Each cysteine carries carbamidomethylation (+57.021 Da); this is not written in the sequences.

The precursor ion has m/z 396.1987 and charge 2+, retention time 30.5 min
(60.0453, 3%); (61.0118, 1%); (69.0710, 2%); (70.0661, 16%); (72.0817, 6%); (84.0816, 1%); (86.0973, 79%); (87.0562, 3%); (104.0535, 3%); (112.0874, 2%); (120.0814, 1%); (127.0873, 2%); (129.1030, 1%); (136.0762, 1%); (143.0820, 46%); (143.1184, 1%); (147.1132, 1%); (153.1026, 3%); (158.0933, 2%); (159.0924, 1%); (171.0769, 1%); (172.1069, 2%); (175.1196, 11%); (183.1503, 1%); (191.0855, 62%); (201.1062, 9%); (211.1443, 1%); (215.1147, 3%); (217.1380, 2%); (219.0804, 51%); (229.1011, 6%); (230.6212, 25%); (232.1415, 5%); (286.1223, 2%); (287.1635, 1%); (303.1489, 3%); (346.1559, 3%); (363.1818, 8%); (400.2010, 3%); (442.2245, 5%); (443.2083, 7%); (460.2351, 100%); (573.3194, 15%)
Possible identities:
* SMIPMGR (firm, 99%)
Formula: C32H58N10O9S2
Calculated mass: 790.3830 Da
Precursor mass error: -0.1 ppm
Bonds covered: 5 of 6
Species: Gibberella zeae
Measured neutral mass: 790.383 Da
What each peak is: {"y4": 460.2351, "imm L/I": 86.0973, "a2": 191.0855, "b2": 219.0804, "y4++": 230.6212, "imm P": 70.0661, "y5": 573.3194, "y1": 175.1196, "PM-CO internal": 201.1062, "y3": 363.1818, "y4-NH3": 443.2083, "PM internal": 229.1011, "y2": 232.1415, "y4-H2O": 442.2245, "y3-NH3": 346.1559, "imm M": 104.0535, "y2-NH3": 215.1147, "a1": 60.0453, "imm R-NH3": 112.0874, "y1-NH3": 158.0933, "PMG internal": 286.1223, "IP-CO internal": 183.1503, "y5++": 287.1635, "IP internal": 211.1443}

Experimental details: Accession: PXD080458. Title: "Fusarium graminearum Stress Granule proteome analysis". Sample from Fusarium graminearum. Experimental condition: extract: stress granule-enriched fraction. Digestion enzyme: trypsin. Instrument: Q Exactive.